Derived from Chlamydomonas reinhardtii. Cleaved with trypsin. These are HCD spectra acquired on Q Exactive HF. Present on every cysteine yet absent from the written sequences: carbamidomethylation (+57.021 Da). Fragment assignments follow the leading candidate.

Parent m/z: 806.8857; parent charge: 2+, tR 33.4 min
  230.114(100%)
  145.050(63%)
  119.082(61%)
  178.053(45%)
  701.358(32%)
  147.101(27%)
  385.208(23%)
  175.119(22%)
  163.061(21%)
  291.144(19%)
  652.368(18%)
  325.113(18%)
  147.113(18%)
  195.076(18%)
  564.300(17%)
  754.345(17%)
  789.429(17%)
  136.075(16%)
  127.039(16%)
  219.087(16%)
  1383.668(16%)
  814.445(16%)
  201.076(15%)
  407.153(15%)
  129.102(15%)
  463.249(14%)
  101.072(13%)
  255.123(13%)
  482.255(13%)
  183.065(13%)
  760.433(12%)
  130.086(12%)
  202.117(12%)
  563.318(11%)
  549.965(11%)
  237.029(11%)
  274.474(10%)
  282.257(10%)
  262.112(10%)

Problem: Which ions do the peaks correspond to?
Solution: immonium Q 101.07, y1-H2O 129.10, y1-NH3 130.09, immonium Y 136.08, y1 147.11, a2 202.12, b2 230.11, int(QYD) 407.15, y4 463.25, y5 564.30, y6 701.36, y7 814.45, y11 1383.67

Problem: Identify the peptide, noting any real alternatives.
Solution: TQYDQYLHTTNTK (high, 99%)

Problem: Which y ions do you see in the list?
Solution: y1, y4, y5, y6, y7 and y11.

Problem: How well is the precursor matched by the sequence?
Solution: theoretical_mz=806.8837; error=+2.4 ppm.

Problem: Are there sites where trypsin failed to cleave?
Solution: Count: 0.